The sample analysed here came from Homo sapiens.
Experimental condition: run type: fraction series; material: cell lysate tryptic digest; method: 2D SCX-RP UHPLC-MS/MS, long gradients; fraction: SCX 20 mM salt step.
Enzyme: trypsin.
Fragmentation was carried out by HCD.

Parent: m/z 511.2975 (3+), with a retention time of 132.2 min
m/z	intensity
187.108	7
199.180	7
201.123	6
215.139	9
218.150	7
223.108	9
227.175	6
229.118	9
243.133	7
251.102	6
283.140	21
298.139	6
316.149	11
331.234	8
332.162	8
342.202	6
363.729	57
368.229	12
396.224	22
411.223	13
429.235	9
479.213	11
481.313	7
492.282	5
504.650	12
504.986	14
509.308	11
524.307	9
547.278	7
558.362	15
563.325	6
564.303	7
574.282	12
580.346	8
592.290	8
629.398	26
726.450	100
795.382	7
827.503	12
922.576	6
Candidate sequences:
1. YSVQ(deam)LLTPANLLAK, high
Modifications: deamidation on Q4; Molecular formula: C71H118N16O21; Theoretical neutral mass: 1530.8657 Da; Mass error: +3.2 ppm; Share of listed intensity explained: 80%; From protein: RuvB-like 1 (RUVBL1, Q9Y265); Precursor neutral mass: 1530.871 Da; Stretches of unproven order: Y1-S2, V3-Q4, N10-L11, A13-K14
Peak annotations: 218.150 -> y2, 331.234 -> y3, 558.362 -> y5, 629.398 -> y6, 726.450 -> y7, 363.729 -> y7^2+, 827.503 -> y8, 251.102 -> b2, 479.213 -> b4, 201.123 -> y2-17, 922.576 -> y9-18, 332.162 -> b3-18, 574.282 -> b5-18, 223.108 -> a2, 187.108 -> SV internal, 199.180 -> LL-28 internal, 215.139 -> LT internal, 227.175 -> LL internal, 229.118 -> VQ(deam) internal, 243.133 -> Q(deam)L internal, 283.140 -> PAN internal, 298.139 -> SVQ(deam)-18 internal, 316.149 -> SVQ(deam) internal, 342.202 -> VQ(deam)L internal, 396.224 -> PANL internal, 429.235 -> SVQ(deam)L internal, 509.308 -> PANLL internal, 580.346 -> PANLLA internal